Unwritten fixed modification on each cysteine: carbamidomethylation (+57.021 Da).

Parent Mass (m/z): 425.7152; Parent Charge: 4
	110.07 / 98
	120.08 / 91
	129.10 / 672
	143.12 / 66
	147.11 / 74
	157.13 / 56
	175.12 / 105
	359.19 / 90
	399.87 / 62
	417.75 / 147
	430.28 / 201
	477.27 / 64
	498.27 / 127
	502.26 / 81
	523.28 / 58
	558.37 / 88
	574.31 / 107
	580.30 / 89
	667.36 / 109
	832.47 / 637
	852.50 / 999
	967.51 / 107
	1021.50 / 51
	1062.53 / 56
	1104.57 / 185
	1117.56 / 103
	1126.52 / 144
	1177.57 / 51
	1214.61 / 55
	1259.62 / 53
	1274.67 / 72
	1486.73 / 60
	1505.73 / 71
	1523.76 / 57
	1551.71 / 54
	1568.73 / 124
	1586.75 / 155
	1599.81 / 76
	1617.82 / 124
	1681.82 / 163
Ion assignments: 147.11: y1 +K, 477.27: y4 +TQT, 574.31: y5 +P, 1586.75: y13, 1126.52: b9, 129.10: y1-H2O, 359.19: y3-NH3, 1568.73: y13-H2O, 1062.53: b9-CH4SO, 120.08: imm(F)
Plausible peptides:
#1 LKM(+15.99)M(+15.99)FEKGEPTQTK (90%)
Mods: oxidation on M3 and oxidation on M4
Theoretical neutral mass: 1698.8321 Da
Mass error: -0.2 ppm
Bonds covered: 4 of 13
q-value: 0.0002
Protein: LIM domain and actin-binding protein 1 (LIMA1, Q9UHB6)
Position in protein: 197-210
Taxon: Homo sapiens
Measured neutral mass: 1698.832 Da
Order not fixed by the main ion series: K2-E9, T11-T13

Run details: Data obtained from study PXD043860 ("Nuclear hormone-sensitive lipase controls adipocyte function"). Source organism: Homo sapiens. Proteins were proteolysed with trypsin. The instrument was Q Exactive. The software merged each recognised isotope cluster into one peak at charge 1.